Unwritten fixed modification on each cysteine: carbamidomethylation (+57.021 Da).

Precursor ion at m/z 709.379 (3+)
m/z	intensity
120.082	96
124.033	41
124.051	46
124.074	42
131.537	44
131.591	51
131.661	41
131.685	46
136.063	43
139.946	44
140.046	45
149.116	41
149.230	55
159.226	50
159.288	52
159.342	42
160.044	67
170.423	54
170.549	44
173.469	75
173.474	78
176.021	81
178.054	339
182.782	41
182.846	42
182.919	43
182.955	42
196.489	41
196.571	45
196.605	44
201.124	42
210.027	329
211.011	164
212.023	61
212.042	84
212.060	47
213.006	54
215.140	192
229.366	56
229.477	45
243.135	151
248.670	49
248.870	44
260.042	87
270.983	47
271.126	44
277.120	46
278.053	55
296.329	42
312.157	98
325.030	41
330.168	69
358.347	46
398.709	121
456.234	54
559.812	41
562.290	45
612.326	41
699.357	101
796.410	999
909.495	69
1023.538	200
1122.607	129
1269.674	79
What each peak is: {"456.234": "y4+", "612.326": "y6+ +GV", "699.357": "y7+ +S", "796.410": "y8+ +P", "398.709": "y8++", "909.495": "y9+ +I", "1023.538": "y10+ +N", "1122.607": "y11+ +V", "1269.674": "y12+ +F", "243.135": "b2+ +LE", "330.168": "b3+ +S", "312.157": "b3-H2O+", "215.140": "a2+", "201.124": "SI internal", "120.082": "immonium F"}
Best candidate: LESIVDSLFVNIPSGVGSHR 0.99
Modified residues: none
Monoisotopic mass: 2125.1168 Da
Share of listed intensity explained: 44%
Bonds covered: 10 of 19
Source protein: tRNA-splicing ligase RtcB (rtcB, Q1PY19)
Position in protein: 118-137
Species: Kuenenia stuttgartiensis
Observed mass: 2125.115 Da

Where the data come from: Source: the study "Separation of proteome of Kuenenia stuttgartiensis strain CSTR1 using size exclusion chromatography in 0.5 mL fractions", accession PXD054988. The sample was prepared from Candidatus Kuenenia stuttgartensis. Recorded for this sample: run type: fraction series; strain: CSTR1; material: cell extract; extract: size exclusion fraction F18 (0.5 mL); fraction: F18. The digesting enzyme was trypsin. Fragmentation was carried out by HCD, with Orbitrap Fusion as the instrument.